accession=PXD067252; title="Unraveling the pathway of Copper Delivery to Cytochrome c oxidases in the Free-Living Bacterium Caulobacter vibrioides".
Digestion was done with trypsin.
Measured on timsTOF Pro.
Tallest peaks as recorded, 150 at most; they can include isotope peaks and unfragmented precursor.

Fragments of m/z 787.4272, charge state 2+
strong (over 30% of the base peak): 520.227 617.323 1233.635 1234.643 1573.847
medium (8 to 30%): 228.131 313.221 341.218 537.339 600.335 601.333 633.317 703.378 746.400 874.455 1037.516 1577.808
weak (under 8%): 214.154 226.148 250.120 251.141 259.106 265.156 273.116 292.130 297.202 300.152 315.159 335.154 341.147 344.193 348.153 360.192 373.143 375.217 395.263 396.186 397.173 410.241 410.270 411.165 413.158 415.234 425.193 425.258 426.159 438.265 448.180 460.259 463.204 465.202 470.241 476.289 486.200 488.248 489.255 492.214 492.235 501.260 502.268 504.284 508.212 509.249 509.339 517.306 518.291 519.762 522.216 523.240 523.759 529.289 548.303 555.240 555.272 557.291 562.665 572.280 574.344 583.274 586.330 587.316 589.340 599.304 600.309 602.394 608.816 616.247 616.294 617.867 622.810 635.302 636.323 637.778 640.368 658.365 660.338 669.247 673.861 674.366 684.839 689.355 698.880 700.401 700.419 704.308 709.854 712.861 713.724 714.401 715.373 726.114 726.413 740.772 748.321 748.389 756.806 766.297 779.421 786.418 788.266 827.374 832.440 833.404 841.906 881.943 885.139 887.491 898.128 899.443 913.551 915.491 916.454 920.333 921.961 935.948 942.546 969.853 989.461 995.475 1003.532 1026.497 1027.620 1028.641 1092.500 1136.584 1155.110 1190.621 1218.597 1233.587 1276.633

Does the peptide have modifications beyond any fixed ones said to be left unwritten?
Yes - carbamidomethylation on C14.

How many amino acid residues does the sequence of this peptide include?
15 residues in total.

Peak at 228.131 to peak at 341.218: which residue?
The gap is 113.087, which matches leucine or isoleucine (L/I), residue mass 113.084.

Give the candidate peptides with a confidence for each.
VAGLPVYQLLGGAC(+57.02)R [high, 99%]

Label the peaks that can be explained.
1234.643 y_11 isotope
1233.635 y_11
617.323 y_11 2+
520.227 y_5
1573.847 precursor
1037.516 y_9
633.317 y_6
341.218 b_4
313.221 a_4
874.455 y_8
228.131 b_3
746.400 y_7
537.339 b_6
601.333 internal PVYQL
673.861 y_12 2+
463.204 y_4
504.284 internal VYQL
438.265 b_5
488.248 internal PVYQ
335.154 y_2
509.339 a_6
700.401 b_7
608.816 y_11-NH3 2+
674.366 y_12 2+ isotope
1136.584 y_10
616.294 y_6-NH3
360.192 internal PVY
292.130 internal YQ